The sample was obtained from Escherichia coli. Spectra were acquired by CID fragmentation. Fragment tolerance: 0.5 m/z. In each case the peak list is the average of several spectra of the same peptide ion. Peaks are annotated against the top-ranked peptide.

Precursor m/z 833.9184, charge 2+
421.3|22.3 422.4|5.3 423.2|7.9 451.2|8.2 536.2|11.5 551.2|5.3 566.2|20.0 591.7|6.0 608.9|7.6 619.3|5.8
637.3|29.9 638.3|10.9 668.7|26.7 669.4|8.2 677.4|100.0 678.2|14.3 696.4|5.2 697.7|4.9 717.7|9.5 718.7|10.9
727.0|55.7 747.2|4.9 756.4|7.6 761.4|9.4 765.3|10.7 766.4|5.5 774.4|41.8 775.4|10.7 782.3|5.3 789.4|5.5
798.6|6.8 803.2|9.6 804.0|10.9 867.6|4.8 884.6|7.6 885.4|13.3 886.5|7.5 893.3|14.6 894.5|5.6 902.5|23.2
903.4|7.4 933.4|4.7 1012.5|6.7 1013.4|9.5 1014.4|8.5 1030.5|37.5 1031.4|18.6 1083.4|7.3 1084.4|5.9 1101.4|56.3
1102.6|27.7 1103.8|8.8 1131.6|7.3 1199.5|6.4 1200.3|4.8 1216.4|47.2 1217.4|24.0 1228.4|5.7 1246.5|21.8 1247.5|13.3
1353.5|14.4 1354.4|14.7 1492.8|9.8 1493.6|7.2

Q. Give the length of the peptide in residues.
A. The peptide is 14 residues long.

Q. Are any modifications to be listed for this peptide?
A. No, none to report.

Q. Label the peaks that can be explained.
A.
421.3 y3+
422.4 y3+ isotope
423.2 a4+
451.2 b4+
536.2 y4+
551.2 y9++
566.2 b5+
608.9 y10++
637.3 y5+ or b6+
677.4 y11++
727.0 y12++
756.4 y6-H2O+
765.3 b7+
766.4 b7+ isotope
774.4 y6+
775.4 y6+ isotope
885.4 y7-NH3+
886.5 y7-NH3+ isotope
893.3 b8+
902.5 y7+
903.4 y7+ isotope
1013.4 b9-NH3+ or y8-NH3+
1030.5 y8+
1031.4 y8+ isotope
1083.4 y9-H2O+
1101.4 y9+
1102.6 y9+ isotope
1131.6 b10+
1199.5 y10-NH3+
1200.3 y10-NH3+ isotope
1216.4 y10+
1217.4 y10+ isotope
1228.4 b11-H2O+
1246.5 b11+
1247.5 b11+ isotope
1353.5 y11+
1354.4 y11+ isotope
1492.8 b13+

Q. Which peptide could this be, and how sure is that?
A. TLVHDAQQHTDFVR
Confidence: near certain, 99%